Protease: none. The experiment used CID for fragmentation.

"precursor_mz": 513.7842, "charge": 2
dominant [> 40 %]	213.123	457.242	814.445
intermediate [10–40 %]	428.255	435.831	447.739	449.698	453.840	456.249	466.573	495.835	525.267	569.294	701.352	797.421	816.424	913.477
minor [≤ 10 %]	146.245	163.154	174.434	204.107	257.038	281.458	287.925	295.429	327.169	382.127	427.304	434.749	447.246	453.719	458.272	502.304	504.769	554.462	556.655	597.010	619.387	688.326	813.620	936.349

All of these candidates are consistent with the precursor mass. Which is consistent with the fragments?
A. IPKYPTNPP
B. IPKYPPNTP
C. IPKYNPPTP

(A)

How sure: secure
Fragment assignments: y8^2 (457.242) | b7 (814.445) | y2 (213.123) | b8^2 (456.249) | y7 (816.424) | b7-NH3 (797.421) | y8 (913.477) | b8-NH3^2 (447.739) | y5 (525.267) | y6 (688.326) | b4 (502.304) | b8-H2O^2 (447.246) | y3 (327.169)